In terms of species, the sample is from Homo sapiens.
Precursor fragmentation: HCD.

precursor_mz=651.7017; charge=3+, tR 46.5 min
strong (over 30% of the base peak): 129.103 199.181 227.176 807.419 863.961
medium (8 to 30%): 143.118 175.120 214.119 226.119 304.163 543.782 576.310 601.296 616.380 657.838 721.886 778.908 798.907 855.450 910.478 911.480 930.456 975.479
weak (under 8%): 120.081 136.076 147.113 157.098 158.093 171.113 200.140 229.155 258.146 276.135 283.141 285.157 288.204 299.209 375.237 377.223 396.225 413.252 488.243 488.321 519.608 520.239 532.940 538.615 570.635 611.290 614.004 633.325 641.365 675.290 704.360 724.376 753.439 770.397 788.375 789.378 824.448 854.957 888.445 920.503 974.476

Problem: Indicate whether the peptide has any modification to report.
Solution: Nope.

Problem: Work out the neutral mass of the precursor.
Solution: 1952.083 Da, where the mass equals 3 times (m/z − 1.00728).

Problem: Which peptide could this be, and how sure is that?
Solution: LILGNKIDRPEAISEER, probability 99%

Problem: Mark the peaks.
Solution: y1 = 175.120, y2 = 304.163, y4 = 520.239, y5 = 633.325, y6 = 704.360, y8 = 930.456, y9++ = 543.782, y10++ = 601.296, y11++ = 657.838, y12++ = 721.886, y13++ = 778.908, y14++ = 807.419, y14+++ = 538.615, y15++ = 863.961, y15+++ = 576.310, y16++ = 920.503, y16+++ = 614.004, b2 = 227.176, y1-NH3 = 158.093, y13-NH3++ = 770.397, y14-NH3++ = 798.907, y15-H2O++ = 854.957, y15-NH3++ = 855.450, a2 = 199.181, int(LG-CO) = 143.118, int(LG) = 171.113, int(LGN) = 285.157, int(LGNK) = 413.252